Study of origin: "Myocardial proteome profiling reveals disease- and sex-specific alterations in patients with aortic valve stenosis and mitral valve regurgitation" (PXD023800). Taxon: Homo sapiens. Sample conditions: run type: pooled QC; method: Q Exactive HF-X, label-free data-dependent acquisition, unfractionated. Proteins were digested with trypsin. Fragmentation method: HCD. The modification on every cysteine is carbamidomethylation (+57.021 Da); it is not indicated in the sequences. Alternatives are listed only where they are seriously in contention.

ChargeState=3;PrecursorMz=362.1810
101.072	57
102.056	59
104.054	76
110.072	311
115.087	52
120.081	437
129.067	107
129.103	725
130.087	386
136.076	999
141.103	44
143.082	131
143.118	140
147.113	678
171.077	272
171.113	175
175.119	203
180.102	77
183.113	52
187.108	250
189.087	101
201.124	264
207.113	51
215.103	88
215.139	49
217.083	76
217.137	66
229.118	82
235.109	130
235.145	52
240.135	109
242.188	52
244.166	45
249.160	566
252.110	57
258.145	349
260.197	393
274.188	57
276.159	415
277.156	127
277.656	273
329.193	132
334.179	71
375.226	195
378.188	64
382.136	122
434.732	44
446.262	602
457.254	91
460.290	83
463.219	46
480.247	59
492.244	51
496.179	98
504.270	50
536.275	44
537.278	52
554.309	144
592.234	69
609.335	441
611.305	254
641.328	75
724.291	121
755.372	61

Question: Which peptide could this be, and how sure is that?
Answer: TDNISFM(ox)LK (confidence 0.90)

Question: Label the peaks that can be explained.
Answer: 147.113 = y(1) | 260.197 = y(2) | 554.309 = y(4) | 277.656 = y(4)++ | 641.328 = y(5) | 434.732 = y(7)++ | 492.244 = y(8)++ | 217.083 = b(2) | 129.103 = y(1)-H2O | 130.087 = y(1)-NH3 | 242.188 = y(2)-H2O | 537.278 = y(4)-NH3 | 189.087 = a(2) | 104.054 = Imm-M | 120.081 = Imm-F